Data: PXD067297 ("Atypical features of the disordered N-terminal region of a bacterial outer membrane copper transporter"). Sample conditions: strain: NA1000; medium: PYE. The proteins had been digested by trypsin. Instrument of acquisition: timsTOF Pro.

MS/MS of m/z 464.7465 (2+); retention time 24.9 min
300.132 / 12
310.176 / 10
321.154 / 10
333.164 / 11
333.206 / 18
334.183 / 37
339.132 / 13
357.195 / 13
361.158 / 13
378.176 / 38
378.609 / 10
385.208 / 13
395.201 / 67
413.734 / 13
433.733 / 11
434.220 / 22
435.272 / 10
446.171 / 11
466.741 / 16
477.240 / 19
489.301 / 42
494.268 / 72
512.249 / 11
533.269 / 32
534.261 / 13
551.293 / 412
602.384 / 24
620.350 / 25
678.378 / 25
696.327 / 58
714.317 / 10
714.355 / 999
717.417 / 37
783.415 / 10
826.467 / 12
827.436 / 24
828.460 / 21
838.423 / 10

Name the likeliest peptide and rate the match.
TLYGVGYR - 0.99

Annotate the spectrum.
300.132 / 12 ?
310.176 / 10 ?
321.154 / 10 y2-NH3
333.164 / 11 ?
333.206 / 18 ?
334.183 / 37 ?
339.132 / 13 ?
357.195 / 13 ?
361.158 / 13 ?
378.176 / 38 y3-NH3
378.609 / 10 ?
385.208 / 13 ?
395.201 / 67 y3
413.734 / 13 ?
433.733 / 11 ?
434.220 / 22 ?
435.272 / 10 ?
446.171 / 11 ?
466.741 / 16 ?
477.240 / 19 y4-NH3
489.301 / 42 ?
494.268 / 72 y4
512.249 / 11 ?
533.269 / 32 ?
534.261 / 13 y5-NH3
551.293 / 412 y5
602.384 / 24 ?
620.350 / 25 ?
678.378 / 25 ?
696.327 / 58 ?
714.317 / 10 ?
714.355 / 999 y6
717.417 / 37 ?
783.415 / 10 ?
826.467 / 12 ?
827.436 / 24 y7
828.460 / 21 ?
838.423 / 10 ?

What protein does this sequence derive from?
Two-component response regulator chvI (chvI, A0A0H3C437), residues 224 to 231.

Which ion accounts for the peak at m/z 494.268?
m/z 494.268 is identified as y4, representing the last 4 residues (VGYR), charge 1+.

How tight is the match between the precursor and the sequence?
Calculated m/z 464.7480 implies an error of -3.2 ppm.

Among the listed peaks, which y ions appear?
y3, y4, y5, y6 and y7.